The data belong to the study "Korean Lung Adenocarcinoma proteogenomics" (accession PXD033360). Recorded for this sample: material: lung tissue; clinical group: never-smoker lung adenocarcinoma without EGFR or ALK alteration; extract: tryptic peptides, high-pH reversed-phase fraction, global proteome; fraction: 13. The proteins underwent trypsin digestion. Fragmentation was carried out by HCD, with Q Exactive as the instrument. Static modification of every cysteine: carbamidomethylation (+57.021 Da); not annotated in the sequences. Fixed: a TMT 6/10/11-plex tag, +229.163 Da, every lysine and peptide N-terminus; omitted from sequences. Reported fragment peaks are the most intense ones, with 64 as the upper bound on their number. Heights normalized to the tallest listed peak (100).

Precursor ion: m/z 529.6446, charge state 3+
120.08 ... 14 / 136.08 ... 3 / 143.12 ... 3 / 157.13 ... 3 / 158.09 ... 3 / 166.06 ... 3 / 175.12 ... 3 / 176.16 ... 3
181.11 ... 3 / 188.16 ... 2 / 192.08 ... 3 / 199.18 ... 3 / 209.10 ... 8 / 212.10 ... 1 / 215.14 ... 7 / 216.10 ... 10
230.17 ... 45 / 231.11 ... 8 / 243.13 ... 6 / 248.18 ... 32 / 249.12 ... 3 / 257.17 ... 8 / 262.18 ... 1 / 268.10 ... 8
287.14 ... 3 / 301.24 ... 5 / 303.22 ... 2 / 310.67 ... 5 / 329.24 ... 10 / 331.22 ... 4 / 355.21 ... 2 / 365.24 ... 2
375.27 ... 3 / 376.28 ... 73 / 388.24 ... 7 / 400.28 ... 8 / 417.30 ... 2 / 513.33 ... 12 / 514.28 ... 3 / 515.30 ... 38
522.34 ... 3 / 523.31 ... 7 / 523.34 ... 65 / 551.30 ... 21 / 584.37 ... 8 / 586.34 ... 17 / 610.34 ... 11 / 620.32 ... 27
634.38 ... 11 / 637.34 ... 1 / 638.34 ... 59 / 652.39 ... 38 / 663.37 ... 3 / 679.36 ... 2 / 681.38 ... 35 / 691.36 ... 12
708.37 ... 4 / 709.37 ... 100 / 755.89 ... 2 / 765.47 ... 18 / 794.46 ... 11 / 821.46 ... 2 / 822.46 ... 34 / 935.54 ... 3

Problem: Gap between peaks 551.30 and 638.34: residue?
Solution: Difference 87.04, in line with serine (S) (residue mass 87.03).

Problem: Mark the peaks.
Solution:
376.28	y1 +K
523.34	y2 +F
262.18	y2++
652.39	y3 +E
765.47	y4 +L
331.22	b1 +T
388.24	b2 +G
551.30	b3 +Y
638.34	b4 +S
709.37	b5 +A
822.46	b6 +I
935.54	b7 +L
634.38	y3-H2O
620.32	b4-H2O
691.36	b5-H2O
303.22	a1
523.31	a3
610.34	a4
681.38	a5
794.46	a6
215.14	LE-CO internal
243.13	LE internal
120.08	immonium F
136.08	immonium Y
230.17	tag ion

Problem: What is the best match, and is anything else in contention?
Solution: TGYSAILEFK [very high, 99%]